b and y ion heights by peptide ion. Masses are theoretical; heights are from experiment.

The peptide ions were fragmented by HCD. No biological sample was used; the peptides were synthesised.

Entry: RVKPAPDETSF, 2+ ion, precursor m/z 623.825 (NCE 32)
166.09:44 = y(1)
253.12:72 = y(2)
256.18:13 = b(2)
276.68:2 = b(5)++
325.21:5 = b(6)++
354.17:9 = y(3)
382.72:47 = b(7)++
384.27:67 = b(3)
447.25:50 = b(8)++
481.32:6 = b(4)
497.77:79 = b(9)++
541.29:62 = b(10)++
552.36:100 = b(5)
649.41:8 = b(6)
695.29:36 = y(6)
764.44:50 = b(7)
766.33:6 = y(7)
863.38:22 = y(8)
893.48:60 = b(8)
991.47:4 = y(9)
994.53:48 = b(9)
1081.56:12 = b(10)

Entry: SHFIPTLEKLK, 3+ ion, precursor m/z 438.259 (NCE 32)
147.11:13 = y(1)
225.10:61 = b(2)
260.20:16 = y(2)
291.66:2 = b(5)++
315.71:4 = y(5)++
342.18:1 = b(6)++
372.17:100 = b(3)
388.29:16 = y(3)
414.76:13 = y(7)++
485.25:74 = b(4)
517.33:34 = y(4)
582.30:3 = b(5)
583.83:1 = b(10)++
630.42:31 = y(5)
683.35:6 = b(6)
731.47:17 = y(6)
796.44:1 = b(7)
828.52:11 = y(7)

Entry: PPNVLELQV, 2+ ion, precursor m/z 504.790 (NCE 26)
118.09:20 = y(1)
408.22:4 = b(4)
521.31:18 = b(5)
650.35:100 = b(6)
763.43:63 = b(7)
891.49:29 = b(8)

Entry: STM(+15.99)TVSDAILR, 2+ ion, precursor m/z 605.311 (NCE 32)
175.12:13 = y(1)
189.09:11 = b(2)
288.20:9 = y(2)
336.12:7 = b(3)
337.70:1 = y(6)++
387.23:1 = y(7)++
401.29:6 = y(3)
437.17:9 = b(4)
472.32:31 = y(4)
511.27:5 = y(9)++
536.24:1 = b(5)
561.79:1 = y(10)++
587.35:14 = y(5)
623.27:1 = b(6)
674.38:100 = y(6)
773.45:38 = y(7)
874.50:53 = y(8)
1021.53:8 = y(9)

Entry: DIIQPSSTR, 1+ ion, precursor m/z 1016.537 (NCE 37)
175.12:60 = y(1)
229.12:81 = b(2)
342.20:38 = b(3)
363.20:19 = y(3)
547.28:47 = y(5)
901.51:100 = y(8)

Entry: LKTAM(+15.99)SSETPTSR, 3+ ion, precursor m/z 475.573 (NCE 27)
175.12:1 = y(1)
230.63:39 = y(4)++
242.19:8 = b(2)
262.15:3 = y(2)
281.15:10 = y(5)++
281.16:10 = b(5)++
324.67:1 = b(6)++
343.23:1 = b(3)
345.67:2 = y(6)++
363.20:10 = y(3)
368.19:2 = b(7)++
414.27:1 = b(4)
432.71:4 = y(8)++
432.71:4 = b(8)++
460.25:100 = y(4)
483.23:6 = b(9)++
506.22:1 = y(9)++
531.76:1 = b(10)++
561.30:32 = y(5)
561.31:32 = b(5)
592.27:1 = y(11)++
648.34:4 = b(6)
656.31:2 = y(12)++
690.34:15 = y(6)
735.37:4 = b(7)
777.37:2 = y(7)
864.41:17 = y(8)
864.41:17 = b(8)
965.46:5 = b(9)
1011.44:1 = y(9)

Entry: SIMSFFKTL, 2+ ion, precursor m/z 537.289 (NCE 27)
132.10:25 = y(1)
201.12:92 = b(2)
233.15:10 = y(2)
332.16:10 = b(3)
361.24:20 = y(3)
437.23:25 = y(7)++
508.31:21 = y(4)
655.38:21 = y(5)
742.41:52 = y(6)
873.45:100 = y(7)
942.48:12 = b(8)

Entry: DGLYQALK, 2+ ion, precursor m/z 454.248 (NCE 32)
147.11:27 = y(1)
173.06:18 = b(2)
230.15:1 = y(4)++
260.20:19 = y(2)
286.14:14 = b(3)
311.68:5 = y(5)++
331.23:35 = y(3)
368.22:3 = y(6)++
449.20:1 = b(4)
459.29:25 = y(4)
577.26:1 = b(5)
622.36:100 = y(5)
648.30:1 = b(6)
735.44:10 = y(6)
792.46:4 = y(7)

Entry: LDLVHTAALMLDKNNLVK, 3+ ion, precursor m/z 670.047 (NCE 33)
147.11:80 = y(1)
229.12:49 = b(2)
246.18:34 = y(2)
294.18:4 = y(5)++
342.20:57 = b(3)
358.23:21 = y(6)++
415.74:8 = y(7)++
472.28:24 = y(8)++
473.31:18 = y(4)
537.80:9 = y(9)++
578.33:8 = b(5)
587.35:21 = y(5)
594.34:27 = y(10)++
629.86:8 = y(11)++
665.38:6 = y(12)++
679.38:19 = b(6)
711.39:6 = b(13)++
715.45:32 = y(6)
715.91:24 = y(13)++
750.41:19 = b(7)
768.42:9 = b(14)++
784.43:86 = y(14)++
821.45:100 = b(8)
825.44:40 = b(15)++
830.47:77 = y(7)
833.97:26 = y(15)++
890.51:23 = y(16)++
934.54:65 = b(9)
943.56:65 = y(8)
948.02:31 = y(17)++
1065.58:28 = b(10)
1074.60:32 = y(9)
1258.72:8 = y(11)
1329.76:8 = y(12)

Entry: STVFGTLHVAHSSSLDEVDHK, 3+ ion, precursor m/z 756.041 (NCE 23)
147.11:7 = y(1)
284.17:31 = y(2)
288.16:17 = b(3)
399.20:3 = y(3)
435.22:8 = b(4)
492.25:2 = b(5)
498.27:3 = y(4)
575.80:10 = b(11)++
619.32:8 = b(12)++
627.29:11 = y(11)++
662.81:8 = y(12)++
662.84:8 = b(13)++
706.35:6 = b(14)++
712.34:8 = y(13)++
742.34:7 = y(6)
762.89:4 = b(15)++
780.87:19 = y(14)++
820.41:5 = b(16)++
837.42:13 = y(15)++
843.44:3 = b(8)
855.42:3 = y(7)
887.94:15 = y(16)++
916.45:76 = y(17)++
934.46:2 = b(18)++
942.45:4 = y(8)
989.98:100 = y(18)++
991.98:30 = b(19)++
1013.54:4 = b(10)
1029.48:5 = y(9)
1039.52:32 = y(19)++
1060.51:4 = b(20)++
1116.52:6 = y(10)
1253.58:2 = y(11)